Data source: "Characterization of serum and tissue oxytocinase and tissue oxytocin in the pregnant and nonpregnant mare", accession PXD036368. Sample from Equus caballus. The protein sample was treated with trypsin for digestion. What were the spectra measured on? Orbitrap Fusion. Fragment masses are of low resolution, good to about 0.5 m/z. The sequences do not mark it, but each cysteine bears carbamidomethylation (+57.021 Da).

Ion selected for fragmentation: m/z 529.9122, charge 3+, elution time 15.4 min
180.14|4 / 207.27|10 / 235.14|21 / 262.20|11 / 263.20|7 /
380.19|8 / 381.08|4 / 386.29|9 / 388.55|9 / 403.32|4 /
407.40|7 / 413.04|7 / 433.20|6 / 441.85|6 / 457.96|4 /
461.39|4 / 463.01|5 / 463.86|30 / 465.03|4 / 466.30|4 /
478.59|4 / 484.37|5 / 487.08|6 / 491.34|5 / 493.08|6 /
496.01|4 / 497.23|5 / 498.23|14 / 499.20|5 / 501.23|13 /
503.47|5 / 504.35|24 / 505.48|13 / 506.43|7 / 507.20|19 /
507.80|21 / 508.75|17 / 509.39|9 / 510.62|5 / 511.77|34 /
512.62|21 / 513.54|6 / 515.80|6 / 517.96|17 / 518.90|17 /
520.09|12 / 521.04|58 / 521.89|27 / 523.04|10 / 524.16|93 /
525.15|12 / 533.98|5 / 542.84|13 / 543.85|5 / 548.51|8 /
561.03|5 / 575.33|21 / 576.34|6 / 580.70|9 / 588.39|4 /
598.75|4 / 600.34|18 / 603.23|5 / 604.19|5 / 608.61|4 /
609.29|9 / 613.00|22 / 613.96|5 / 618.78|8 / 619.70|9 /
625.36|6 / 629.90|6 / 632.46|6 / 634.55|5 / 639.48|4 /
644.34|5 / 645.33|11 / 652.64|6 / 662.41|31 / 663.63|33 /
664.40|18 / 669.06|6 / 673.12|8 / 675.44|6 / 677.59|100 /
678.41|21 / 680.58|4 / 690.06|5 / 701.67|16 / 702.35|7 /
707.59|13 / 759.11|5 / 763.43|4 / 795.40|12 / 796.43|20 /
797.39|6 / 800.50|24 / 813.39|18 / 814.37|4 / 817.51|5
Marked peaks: b2 (235.14), prec-H2O³⁺ (524.16), y9²⁺ (613.00), y10²⁺ (677.59), b11²⁺ (707.59), b6 (763.43)
Interpretation: AYEENREM(ox)FLNR, probability 99%
Modifications: oxidation on M8; Precursor error: +0.0 ppm; Explained intensity: 20%; Backbone bonds with an ion: 4 of 11; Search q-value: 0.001; Measured neutral mass: 1586.715 Da; Residues the ladder does not order: A1-Y2, E4-R6, E7-N11